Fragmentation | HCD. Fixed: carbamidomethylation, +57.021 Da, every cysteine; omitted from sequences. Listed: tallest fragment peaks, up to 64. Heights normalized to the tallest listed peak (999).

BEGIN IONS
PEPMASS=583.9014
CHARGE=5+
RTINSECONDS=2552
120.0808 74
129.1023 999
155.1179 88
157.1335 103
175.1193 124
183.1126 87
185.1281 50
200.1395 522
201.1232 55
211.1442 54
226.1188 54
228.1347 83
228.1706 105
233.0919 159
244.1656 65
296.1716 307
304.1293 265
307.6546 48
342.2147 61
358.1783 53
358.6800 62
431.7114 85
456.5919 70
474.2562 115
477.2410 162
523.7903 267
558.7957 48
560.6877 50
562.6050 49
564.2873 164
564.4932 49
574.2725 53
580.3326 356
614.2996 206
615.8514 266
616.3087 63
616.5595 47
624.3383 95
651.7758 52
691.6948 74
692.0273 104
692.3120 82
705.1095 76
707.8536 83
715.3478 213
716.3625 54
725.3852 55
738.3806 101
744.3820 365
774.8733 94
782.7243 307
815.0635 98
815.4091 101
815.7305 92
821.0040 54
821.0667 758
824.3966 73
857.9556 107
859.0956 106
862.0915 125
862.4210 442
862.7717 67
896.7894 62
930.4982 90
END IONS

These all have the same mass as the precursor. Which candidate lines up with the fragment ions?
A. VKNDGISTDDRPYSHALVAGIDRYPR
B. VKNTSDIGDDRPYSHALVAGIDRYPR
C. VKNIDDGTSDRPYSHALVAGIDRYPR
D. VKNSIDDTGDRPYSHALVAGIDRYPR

Option: C; peptide: VKNIDDGTSDRPYSHALVAGIDRYPR.

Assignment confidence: 0.99
Fragment annotation: y22^3 at 821.0667, y20^3 at 744.3820, y10^2 at 580.3326, y21^3 at 782.7243, y4^2 at 296.1716, y9^2 at 523.7903, y11^2 at 615.8514, y1 at 175.1193, y8^2 at 474.2562, y15^2 at 857.9556, b2 at 228.1706, y18^3 isotope at 692.0273, y16^3 at 624.3383, b14^2 at 774.8733, int(VAG) at 228.1347, y18^3 at 691.6948, y12^3 at 456.5919, b3 at 342.2147, b2-NH3 at 211.1442, b15^3 at 562.6050